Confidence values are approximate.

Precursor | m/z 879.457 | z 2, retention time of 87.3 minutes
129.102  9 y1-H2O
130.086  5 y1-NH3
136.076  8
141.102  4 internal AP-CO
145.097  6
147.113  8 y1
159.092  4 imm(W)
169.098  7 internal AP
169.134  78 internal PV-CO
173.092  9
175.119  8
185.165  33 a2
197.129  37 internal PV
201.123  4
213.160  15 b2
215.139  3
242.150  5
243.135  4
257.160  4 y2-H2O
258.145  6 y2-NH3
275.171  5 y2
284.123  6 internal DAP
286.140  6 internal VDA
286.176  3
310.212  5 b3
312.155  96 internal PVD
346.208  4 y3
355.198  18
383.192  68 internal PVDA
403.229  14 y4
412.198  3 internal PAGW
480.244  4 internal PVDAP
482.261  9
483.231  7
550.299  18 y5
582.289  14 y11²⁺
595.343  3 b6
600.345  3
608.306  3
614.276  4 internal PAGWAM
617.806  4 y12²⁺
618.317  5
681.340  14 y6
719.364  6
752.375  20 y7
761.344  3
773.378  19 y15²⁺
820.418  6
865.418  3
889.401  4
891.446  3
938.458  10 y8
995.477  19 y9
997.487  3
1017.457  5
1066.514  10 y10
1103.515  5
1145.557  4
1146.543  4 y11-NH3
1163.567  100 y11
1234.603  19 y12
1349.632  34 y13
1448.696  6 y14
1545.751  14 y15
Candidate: VIPVDAPAGWAMFGAQK 99%
Elemental formula: C82H124N20O21S | Calculated mass: 1756.8971 Da | Backbone bonds with an ion: 15 of 16 | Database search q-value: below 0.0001

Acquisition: Material from Myxococcus xanthus DK 1622 was analysed. Sample details: strain: DK1622 derivative. The protease here was trypsin. Acquired on Q Exactive.